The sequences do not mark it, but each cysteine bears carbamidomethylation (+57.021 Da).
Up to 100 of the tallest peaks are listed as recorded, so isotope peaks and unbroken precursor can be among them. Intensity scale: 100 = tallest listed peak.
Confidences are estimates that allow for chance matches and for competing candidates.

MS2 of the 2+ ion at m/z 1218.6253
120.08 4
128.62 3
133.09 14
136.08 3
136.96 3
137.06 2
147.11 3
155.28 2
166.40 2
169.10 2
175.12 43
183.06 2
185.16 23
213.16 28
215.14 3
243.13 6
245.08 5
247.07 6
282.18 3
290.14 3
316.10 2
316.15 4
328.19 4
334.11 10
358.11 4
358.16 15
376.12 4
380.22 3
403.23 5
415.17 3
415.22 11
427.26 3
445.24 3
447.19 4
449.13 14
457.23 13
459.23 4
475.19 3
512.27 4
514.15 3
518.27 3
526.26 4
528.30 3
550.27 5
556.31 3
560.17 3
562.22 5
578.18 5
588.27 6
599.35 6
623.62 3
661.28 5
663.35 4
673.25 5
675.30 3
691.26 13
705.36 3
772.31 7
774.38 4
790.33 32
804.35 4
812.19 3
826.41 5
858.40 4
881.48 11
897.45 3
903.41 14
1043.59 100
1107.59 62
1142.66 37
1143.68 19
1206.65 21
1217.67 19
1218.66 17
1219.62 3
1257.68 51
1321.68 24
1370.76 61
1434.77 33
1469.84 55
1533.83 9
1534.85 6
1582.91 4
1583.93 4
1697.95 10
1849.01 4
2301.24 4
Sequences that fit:
  VLEDMSDIVLDVPLAYIM[Oxidation]LDR | 99%
Error: +1.3 ppm | Measured neutral mass: 2435.236 Da
Peaks accounted for: 175.12 [y1+], 290.14 [y2+], 403.23 [y3+], 550.27 [y4+], 663.35 [y5+], 826.41 [y6+], 897.45 [y7+], 1107.59 [y9+], 1206.65 [y10+], 1321.68 [y11+], 1434.77 [y12+], 1533.83 [y13+], 881.48 [y15++], 213.16 [b2+], 457.23 [b4+], 588.27 [b5+], 675.30 [b6+], 790.33 [b7+], 903.41 [b8+], 599.35 [y5-CH4SO+], 1043.59 [y9-CH4SO+], 1142.66 [y10-CH4SO+], 1257.68 [y11-CH4SO+], 1370.76 [y12-CH4SO+], 1469.84 [y13-CH4SO+], 1697.95 [y15-CH4SO+], 772.31 [b7-H2O+], 185.16 [a2+], 282.18 [int PLA], 316.10 [int DMS-H2O], 316.15 [int SDI], 328.19 [int DIV], 334.11 [int DMS], 358.11 [int EDM-H2O], 358.16 [int LED], 376.12 [int EDM], 415.22 [int SDIV], 445.24 [int PLAY], 447.19 [int MSDI], 449.13 [int DMSD], 705.36 [int PLAYIM[Oxidation]], 136.08 [Imm-Y], 1534.85 [y13+ isotope]

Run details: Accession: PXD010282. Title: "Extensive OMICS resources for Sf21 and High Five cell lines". The study covers Spodoptera frugiperda and Trichoplusia ni. Sample conditions: strain: Sf21; material: cells; extract: tryptic peptides, high pH reversed-phase prefractionated; method: MaxQuant Andromeda peak list, HCD FTMS. The peptides result from digestion with trypsin. Processing: isotope clusters collapsed and converted to charge 1; other peaks left as measured.